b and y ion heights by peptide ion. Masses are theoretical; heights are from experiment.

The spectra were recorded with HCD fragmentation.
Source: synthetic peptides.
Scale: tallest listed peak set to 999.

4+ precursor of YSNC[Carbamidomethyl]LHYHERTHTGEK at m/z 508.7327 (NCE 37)
1257.60(160) "y10"
1094.53(300) "y9"
957.47(150) "y8"
834.39(340) "y13^2"
828.43(60) "y7"
775.32(110) "b6"
754.37(410) "y12^2"
697.83(999) "y11^2"
680.80(40) "b10^2"
672.33(50) "y6"
629.30(829) "y10^2"
623.62(280) "y15^3"
594.61(180) "y14^3"
571.28(110) "y5"
556.60(220) "y13^3"
547.77(390) "y9^2"
479.24(50) "y8^2"
465.56(190) "y11^3"
434.22(280) "y4"
388.16(50) "b6^2"
333.18(250) "y3"
251.10(150) "b2"
147.11(470) "y1"

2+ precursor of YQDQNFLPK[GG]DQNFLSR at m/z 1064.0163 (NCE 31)
1835.90(20) "y14"
1592.82(50) "y12"
1478.78(80) "y11"
1331.71(200) "y10"
1218.62(999) "y9"
1121.57(30) "y8"
909.41(40) "b7"
879.43(90) "y7"
796.33(80) "b6"
764.40(130) "y6"
746.35(10) "b11^2"
666.36(20) "y10^2"
649.26(30) "b5"
636.35(30) "y5"
609.81(90) "y9^2"
535.21(30) "b4"
522.30(30) "y4"
407.16(50) "b3"
375.24(30) "y3"
292.13(80) "b2"
262.15(40) "y2"
175.12(30) "y1"

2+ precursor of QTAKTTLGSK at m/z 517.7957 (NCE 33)
906.53(220) "y9"
805.48(779) "y8"
734.44(440) "y7"
606.35(999) "y6"
505.30(380) "y5"
453.77(240) "y9^2"
444.74(90) "b9^2"
404.25(250) "y4"
403.24(90) "y8^2"
367.72(90) "y7^2"
301.15(40) "b3"
291.17(619) "y3"
234.14(370) "y2"
230.11(140) "b2"
147.11(639) "y1"

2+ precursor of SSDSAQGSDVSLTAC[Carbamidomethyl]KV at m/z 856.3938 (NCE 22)
1466.61(60) "b15"
1422.69(40) "y14"
1335.66(110) "y13"
1306.58(60) "b14"
1264.62(410) "y12"
1235.54(130) "b13"
1136.56(999) "y11"
1134.49(140) "b12"
1079.54(240) "y10"
1021.41(70) "b11"
992.51(210) "y9"
934.37(260) "b10"
877.48(160) "y8"
835.31(110) "b9"
812.88(30) "y16^2"
797.85(30) "b16^2"
778.41(619) "y7"
769.36(100) "y15^2"
720.28(80) "b8"
711.85(110) "y14^2"
691.38(190) "y6"
668.33(70) "y13^2"
632.81(120) "y12^2"
578.30(679) "y5"
576.23(420) "b6"
477.25(519) "y4"
448.17(330) "b5"
406.21(390) "y3"
377.13(170) "b4"
290.10(110) "b3"
246.18(270) "y2"
175.07(40) "b2"

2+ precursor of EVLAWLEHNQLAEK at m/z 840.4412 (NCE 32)
1533.77(30) "b13"
1451.76(100) "y12"
1404.73(60) "b12"
1338.68(310) "y11"
1333.69(70) "b11"
1267.64(460) "y10"
1220.61(110) "b10"
1092.55(50) "b9"
1081.56(699) "y9"
978.50(50) "b8"
968.48(599) "y8"
841.45(140) "b7"
839.44(519) "y7"
775.92(30) "y13^2"
726.39(280) "y12^2"
712.40(70) "b6"
702.38(360) "y6"
669.84(290) "y11^2"
667.35(20) "b11^2"
634.33(270) "y10^2"
610.81(50) "b10^2"
599.32(130) "b5"
588.34(110) "y5"
546.78(20) "b9^2"
541.29(120) "y9^2"
484.74(20) "y8^2"
460.28(140) "y4"
420.22(30) "y7^2"
413.24(360) "b4"
347.19(330) "y3"
342.20(619) "b3"
276.16(230) "y2"
229.12(999) "b2"
147.11(270) "y1"

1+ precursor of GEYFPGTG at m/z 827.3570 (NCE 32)
497.20(20) "b4"
478.23(130) "y5"
350.13(340) "b3"
331.16(999) "y4"
234.11(70) "y3"
187.07(120) "b2"
177.09(100) "y2"

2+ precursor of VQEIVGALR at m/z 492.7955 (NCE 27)
885.52(40) "y8"
757.46(999) "y7"
628.41(300) "y6"
569.33(10) "b5"
515.33(460) "y5"
470.26(80) "b4"
443.26(100) "y8^2"
416.26(420) "y4"
359.24(30) "y3"
357.18(340) "b3"
314.71(10) "y6^2"
288.20(30) "y2"
258.17(20) "y5^2"
228.13(729) "b2"
175.12(40) "y1"